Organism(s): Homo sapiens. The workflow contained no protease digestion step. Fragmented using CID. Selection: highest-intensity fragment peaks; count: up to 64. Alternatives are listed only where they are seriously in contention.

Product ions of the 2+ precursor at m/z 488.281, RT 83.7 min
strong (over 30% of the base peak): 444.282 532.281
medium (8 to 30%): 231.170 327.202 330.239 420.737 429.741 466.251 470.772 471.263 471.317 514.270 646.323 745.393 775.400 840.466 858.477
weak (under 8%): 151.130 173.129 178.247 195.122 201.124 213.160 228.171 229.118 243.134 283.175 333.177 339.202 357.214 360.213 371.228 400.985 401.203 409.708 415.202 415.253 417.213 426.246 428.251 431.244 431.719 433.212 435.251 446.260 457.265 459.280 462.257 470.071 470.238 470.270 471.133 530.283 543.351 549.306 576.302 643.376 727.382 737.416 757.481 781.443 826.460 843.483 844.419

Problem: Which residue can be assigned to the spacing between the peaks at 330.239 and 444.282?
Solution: They sit 114.043 apart, and that matches asparagine (N) (residue mass 114.043).

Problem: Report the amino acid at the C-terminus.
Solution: Valine, i.e. V.

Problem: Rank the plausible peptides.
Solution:
1. SMTLVNVLV | confident, 99%

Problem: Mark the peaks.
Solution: b(5) 532.281; y(4) 444.282; b(8) 858.477; b(7) 745.393; b(5)-H2O 514.270; b(6) 646.323; int(LVN) 327.202; b(8)-H2O 840.466; y(3) 330.239; y(2) 231.170; y(5) 543.351; b(4) 433.212; b(7)-H2O 727.382; b(4)-H2O 415.202; y(7) 757.481; y(2)-H2O 213.160; int(TLVN) 428.251

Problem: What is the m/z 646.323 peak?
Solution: The signal at m/z 646.323 is annotated b(6): the first 6 residues (SMTLVN), charge 1+.

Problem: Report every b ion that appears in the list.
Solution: b4, b5, b6, b7 and b8.